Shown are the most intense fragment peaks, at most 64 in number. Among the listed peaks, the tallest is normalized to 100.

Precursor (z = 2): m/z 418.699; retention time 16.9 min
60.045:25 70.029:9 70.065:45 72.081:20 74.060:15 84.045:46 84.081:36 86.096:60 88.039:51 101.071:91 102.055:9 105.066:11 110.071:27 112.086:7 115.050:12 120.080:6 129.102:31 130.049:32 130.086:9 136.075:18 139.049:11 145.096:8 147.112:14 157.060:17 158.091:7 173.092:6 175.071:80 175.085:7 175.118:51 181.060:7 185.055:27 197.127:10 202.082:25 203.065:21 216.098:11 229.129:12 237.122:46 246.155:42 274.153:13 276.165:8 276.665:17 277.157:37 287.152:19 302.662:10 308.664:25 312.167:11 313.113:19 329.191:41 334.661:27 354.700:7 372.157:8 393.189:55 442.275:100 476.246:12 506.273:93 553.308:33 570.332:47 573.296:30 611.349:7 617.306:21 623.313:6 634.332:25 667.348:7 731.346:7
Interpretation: DSQLM[Oxidation]AR
Match confidence: confident, 99%
Alternative assignments: -
Modified residues: oxidation on M5 | Molecular formula: C32H57N11O13S | Calculated mass: 835.3858 Da | Explained intensity: 56% | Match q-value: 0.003 | Protein: Tetraspanin (MEDL_24028, A0A8S3RYR7) | Organism: Mytilus edulis
Matched peaks:
y4-CH4SO 442.275
y4 506.273
Imm-Q 101.071
a2 175.071
Imm-L/I 86.096
y3 393.189
a1 88.039
y1 175.118
y5-CH4SO 570.332
Imm-Q-NH3 84.045
y2 246.155
y3-CH4SO 329.191
b2-H2O 185.055
Imm-S 60.045
y5 634.332
y5-NH3 617.306
b2 203.065
b3-H2O 313.113
y2-NH3 229.129
y1-NH3 158.091
Imm-R-NH3 112.086

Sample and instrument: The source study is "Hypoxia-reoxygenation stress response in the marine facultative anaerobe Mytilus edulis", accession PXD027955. Origin (species): Mytilus edulis. The sample: material: digestive gland mitochondria; extract: phosphoprotein enrichment; treatment: hypoxia-reoxygenation (10 min anoxia, 15 min reoxygenation). Cleaved with trypsin. Instrument: Q Exactive.